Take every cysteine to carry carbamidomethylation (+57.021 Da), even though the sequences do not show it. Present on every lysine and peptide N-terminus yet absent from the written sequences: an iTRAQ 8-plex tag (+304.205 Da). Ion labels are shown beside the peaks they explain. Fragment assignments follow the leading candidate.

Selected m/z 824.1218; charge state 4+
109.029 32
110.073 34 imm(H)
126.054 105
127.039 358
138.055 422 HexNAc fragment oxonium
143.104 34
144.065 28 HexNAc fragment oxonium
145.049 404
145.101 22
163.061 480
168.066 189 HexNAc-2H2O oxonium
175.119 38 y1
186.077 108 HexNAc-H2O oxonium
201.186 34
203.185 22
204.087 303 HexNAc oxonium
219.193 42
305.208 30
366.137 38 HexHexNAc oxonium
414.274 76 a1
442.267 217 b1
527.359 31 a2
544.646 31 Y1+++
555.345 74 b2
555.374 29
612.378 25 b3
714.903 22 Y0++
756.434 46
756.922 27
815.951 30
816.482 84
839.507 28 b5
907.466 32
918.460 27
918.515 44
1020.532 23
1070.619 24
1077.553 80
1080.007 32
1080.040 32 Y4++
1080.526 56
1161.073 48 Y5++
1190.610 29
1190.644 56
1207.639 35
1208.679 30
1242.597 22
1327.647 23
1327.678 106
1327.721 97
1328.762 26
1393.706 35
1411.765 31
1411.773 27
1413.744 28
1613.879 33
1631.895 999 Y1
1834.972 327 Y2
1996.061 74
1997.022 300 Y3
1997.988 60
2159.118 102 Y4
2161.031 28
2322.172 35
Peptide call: HIGINVN(HexNAc2Hex9)TTR
Estimated probability: 90%
Modifications: an N-glycan of composition HexNAc2Hex9 on N7
Precursor mass error: +2.7 ppm
Matched intensity: 55%
Backbone bonds with an ion: 5 of 9
Precursor neutral mass: 3292.458 Da
Order not fixed by the main ion series: I4-N5, V6-T9

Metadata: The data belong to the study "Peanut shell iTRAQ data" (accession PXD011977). The origin of the sample is Arachis hypogaea. Recorded for this sample: run type: fraction series; material: shell; extract: high-pH reversed-phase peptide fraction; itraq channels: mixed treatment conditions. Proteins were digested with trypsin. Data acquired on TripleTOF 5600.